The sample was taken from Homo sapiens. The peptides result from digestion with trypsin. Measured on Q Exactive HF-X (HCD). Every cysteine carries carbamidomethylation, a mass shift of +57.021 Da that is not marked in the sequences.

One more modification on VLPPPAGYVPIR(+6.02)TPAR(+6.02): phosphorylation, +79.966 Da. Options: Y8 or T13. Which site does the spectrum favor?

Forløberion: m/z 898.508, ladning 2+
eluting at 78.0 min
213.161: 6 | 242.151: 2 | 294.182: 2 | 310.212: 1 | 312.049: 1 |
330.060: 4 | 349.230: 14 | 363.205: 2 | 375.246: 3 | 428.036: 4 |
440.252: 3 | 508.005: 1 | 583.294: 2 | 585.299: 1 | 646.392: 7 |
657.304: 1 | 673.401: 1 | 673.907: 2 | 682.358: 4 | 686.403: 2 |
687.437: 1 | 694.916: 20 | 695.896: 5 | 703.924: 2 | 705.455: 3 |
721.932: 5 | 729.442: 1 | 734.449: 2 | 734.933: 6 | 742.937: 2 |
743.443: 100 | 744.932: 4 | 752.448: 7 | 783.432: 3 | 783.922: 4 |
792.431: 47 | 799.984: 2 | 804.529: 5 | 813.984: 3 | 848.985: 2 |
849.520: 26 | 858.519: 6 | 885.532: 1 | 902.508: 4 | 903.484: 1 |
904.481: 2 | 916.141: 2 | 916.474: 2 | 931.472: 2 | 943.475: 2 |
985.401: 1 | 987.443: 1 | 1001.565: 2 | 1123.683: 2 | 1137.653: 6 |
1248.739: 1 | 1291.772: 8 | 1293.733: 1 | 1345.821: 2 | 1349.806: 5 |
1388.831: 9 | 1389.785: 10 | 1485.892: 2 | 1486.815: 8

T13 bears the modification, and the peptide is VLPPPAGYVPIR(+6.02)T(+79.97)PAR(+6.02). Compatible with y7 at 902.508 and y8 at 1001.565: T13. Not compatible: Y8.

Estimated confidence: 99%
Assigned peaks: 349.230 y3, 902.508 y7, 1001.565 y8, 1486.815 y13, 792.431 y14^2+, 848.985 y15^2+, 213.161 b2, 310.212 b3, 804.529 y7-H3PO4, 1123.683 y10-H3PO4, 1291.772 y12-H3PO4, 646.392 y12-H3PO4^2+, 1388.831 y13-H3PO4, 694.916 y13-H3PO4^2+, 1485.892 y14-H3PO4, 743.443 y14-H3PO4^2+, 783.432 y14-H2O^2+, 783.922 y14-NH3^2+, 799.984 y15-H3PO4^2+, 1248.739 b12-H2O, 1349.806 b13-H3PO4, 849.520 p-H3PO4^2+, 363.205 internal PPPA